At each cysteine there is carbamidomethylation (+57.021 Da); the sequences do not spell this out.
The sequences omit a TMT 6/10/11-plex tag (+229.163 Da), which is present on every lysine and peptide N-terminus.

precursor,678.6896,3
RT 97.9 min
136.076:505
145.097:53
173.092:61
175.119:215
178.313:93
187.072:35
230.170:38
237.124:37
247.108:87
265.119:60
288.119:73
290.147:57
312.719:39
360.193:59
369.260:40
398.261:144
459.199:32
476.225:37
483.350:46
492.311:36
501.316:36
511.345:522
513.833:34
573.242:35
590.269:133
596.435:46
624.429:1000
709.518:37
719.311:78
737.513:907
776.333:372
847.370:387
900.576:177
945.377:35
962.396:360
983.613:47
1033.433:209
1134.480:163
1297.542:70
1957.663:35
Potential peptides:
1. PAILLYTADAGENWDR [0.99]
Chemical formula: C89[13C]4H141N22[15N]O28
Calculated mass: 2033.0421 Da
Mass error: +2.4 ppm
Intensity explained: 94%
Cleavages seen: 14 of 15
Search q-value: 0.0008
Residues the ladder does not order: P1-A2
Annotation:
624.429,b4
737.513,b5
511.345,b3
136.076,immonium Y
847.370,y7
776.333,y6
962.396,y8
175.119,y1
1033.433,y9
900.576,b6
1134.480,y10
398.261,b2
590.269,y4
247.108,int. YT-H2O
719.311,y5
288.119,int. TAD
1297.542,y11
173.092,int. TA
265.119,int. YT
290.147,y2
145.097,int. TA-CO
983.613,b7-H2O
483.350,a3
596.435,a4
230.170,intact tag
237.124,int. YT-CO
709.518,a5
476.225,y3
187.072,int. AD
573.242,y4-NH3
945.377,y8-NH3
459.199,y3-NH3

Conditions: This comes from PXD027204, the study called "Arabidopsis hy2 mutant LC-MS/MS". The sample was sourced from Arabidopsis thaliana. The sample: strain: Col-4; material: seedlings; genotype: wild type; medium: half-strength Murashige and Skoog, 1% sucrose, agar; fraction: 5. Protease used: trypsin. The measurements used Orbitrap Fusion Lumos as the mass spectrometer and HCD for fragmentation.